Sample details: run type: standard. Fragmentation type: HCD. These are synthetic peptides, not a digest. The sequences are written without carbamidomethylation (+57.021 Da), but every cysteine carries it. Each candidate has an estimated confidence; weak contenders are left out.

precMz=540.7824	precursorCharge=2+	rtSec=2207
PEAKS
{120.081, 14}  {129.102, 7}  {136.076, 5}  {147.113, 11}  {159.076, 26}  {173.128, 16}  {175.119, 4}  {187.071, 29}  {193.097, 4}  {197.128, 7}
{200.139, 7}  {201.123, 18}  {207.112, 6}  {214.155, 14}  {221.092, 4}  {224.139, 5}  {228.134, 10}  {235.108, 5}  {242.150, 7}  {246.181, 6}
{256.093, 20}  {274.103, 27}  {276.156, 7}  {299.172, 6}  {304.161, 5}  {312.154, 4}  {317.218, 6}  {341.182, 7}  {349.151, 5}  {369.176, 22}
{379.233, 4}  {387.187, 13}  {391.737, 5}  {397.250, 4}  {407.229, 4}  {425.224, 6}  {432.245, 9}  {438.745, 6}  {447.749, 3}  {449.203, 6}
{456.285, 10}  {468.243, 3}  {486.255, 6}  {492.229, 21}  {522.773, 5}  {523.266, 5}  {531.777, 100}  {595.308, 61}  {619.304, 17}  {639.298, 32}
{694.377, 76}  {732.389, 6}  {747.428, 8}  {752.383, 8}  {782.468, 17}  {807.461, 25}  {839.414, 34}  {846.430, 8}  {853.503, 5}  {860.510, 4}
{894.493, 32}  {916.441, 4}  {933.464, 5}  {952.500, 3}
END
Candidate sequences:
1. DASLVYDAVK: 99%
PTMs: none; Calculated monoisotopic mass: 1079.5499 Da; Error: +0.3 ppm; Share of listed intensity explained: 62%
Fragment annotation: 147.113 -> y1, 246.181 -> y2, 317.218 -> y3, 432.245 -> y4, 595.308 -> y5, 694.377 -> y6, 807.461 -> y7, 894.493 -> y8, 447.749 -> y8^2, 187.071 -> b2, 274.103 -> b3, 387.187 -> b4, 486.255 -> b5, 129.102 -> y1-H2O, 438.745 -> y8-H2O^2, 256.093 -> b3-H2O, 369.176 -> b4-H2O, 468.243 -> b5-H2O, 916.441 -> b9-H2O, 159.076 -> a2, 531.777 -> precursor-H2O^2, 173.128 -> internal-SL-CO, 201.123 -> internal-SL, 449.203 -> internal-VYDA, 136.076 -> Imm-Y